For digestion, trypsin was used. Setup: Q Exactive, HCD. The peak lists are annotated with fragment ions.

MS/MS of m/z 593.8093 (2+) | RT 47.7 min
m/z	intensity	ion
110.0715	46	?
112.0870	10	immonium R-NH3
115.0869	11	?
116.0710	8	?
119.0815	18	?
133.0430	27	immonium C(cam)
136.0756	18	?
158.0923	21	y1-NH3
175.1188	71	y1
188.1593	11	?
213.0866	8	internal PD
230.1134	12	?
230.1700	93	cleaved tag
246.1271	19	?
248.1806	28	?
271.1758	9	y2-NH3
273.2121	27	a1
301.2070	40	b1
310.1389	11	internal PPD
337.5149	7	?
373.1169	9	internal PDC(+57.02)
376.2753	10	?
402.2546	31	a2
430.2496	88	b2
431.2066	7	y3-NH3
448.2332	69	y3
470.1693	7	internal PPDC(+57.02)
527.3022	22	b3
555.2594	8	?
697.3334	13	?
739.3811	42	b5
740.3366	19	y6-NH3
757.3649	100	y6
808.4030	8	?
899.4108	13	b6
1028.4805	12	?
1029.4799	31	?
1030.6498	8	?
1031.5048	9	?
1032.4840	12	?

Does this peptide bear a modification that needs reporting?
Yes, modified as follows: a TMT 6/10/11-plex tag on the N-terminus and carbamidomethylation on C6.

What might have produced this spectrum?
(+229.16)-AEPPDC(+57.02)LR, 0.99

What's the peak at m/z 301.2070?
Identity of m/z 301.2070: b1 - the first residue (A), charge 1+.

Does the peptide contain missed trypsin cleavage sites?
No site was missed.

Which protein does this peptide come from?
Maestro heat-like repeat-containing protein family member 1 (Mroh1, E0CZ22), residues 829 to 836.

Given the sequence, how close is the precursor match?
The expected m/z is 593.8080, making the error +2.1 ppm.